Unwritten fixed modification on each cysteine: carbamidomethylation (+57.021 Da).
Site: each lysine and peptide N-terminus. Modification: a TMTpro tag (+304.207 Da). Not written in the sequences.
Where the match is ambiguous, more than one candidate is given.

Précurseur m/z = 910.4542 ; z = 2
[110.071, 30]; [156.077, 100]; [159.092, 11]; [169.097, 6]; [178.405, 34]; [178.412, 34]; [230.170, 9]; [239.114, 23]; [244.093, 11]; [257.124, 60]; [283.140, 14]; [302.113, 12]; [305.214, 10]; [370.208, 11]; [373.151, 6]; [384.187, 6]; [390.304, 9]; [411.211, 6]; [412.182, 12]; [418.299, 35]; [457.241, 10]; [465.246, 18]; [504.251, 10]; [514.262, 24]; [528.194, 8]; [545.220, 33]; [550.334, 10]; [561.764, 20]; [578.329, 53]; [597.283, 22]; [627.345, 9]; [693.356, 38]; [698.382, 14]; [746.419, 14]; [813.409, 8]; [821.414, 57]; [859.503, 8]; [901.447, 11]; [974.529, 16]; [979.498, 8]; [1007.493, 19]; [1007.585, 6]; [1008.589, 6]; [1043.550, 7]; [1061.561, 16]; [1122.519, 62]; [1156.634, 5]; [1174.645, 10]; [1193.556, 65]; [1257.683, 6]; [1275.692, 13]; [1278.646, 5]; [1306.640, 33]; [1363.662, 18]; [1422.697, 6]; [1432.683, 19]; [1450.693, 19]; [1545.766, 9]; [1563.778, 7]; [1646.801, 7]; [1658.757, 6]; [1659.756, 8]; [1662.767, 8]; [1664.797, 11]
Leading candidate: ICDQWDALGSLTH
Chance of being right: 99%
Calculated monoisotopic mass: 1818.8895 Da
Matched intensity: 69%
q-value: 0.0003
Organism: Homo sapiens
Neutral mass: 1818.894 Da
Cleavage: one end was not made by the enzyme
Stretches of unproven order: none
Annotated peaks: 110.071: imm(H); 156.077: y(1); 159.092: imm(W); 239.114: y(2)-H2O; 244.093: internal-DQ; 257.124: y(2); 302.113: internal-WD; 305.214: whole tag; 370.208: y(3); 373.151: internal-WDA; 390.304: a(1); 418.299: b(1); 457.241: y(4); 514.262: y(5); 550.334: a(2); 578.329: b(2); 627.345: y(6); 693.356: b(3); 698.382: y(7); 813.409: y(8); 821.414: b(4); 901.447: p-H2O++; 979.498: a(5); 1007.493: b(5); 1122.519: b(6); 1193.556: b(7); 1278.646: a(8); 1306.640: b(8); 1363.662: b(9); 1422.697: a(10); 1432.683: b(10)-H2O; 1450.693: b(10); 1545.766: b(11)-H2O; 1563.778: b(11); 1646.801: b(12)-H2O

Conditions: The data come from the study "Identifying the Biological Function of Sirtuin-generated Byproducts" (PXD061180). Species sampled: Homo sapiens. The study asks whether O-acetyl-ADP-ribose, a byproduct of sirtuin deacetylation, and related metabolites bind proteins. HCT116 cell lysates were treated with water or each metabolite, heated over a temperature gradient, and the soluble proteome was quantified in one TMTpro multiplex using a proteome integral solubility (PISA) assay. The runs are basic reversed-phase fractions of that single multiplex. Sample conditions: strain: HCT116; material: cell lysate; extract: soluble fraction after 48-58 °C heat gradient; multiplexed treatments: water control, O-acetyl-ADP-ribose, ADP-ribose, nicotinamide, NAD, AMP (1 mM each). Cleavage enzyme: trypsin. Precursors were fragmented using HCD; instrument: Orbitrap Fusion Lumos.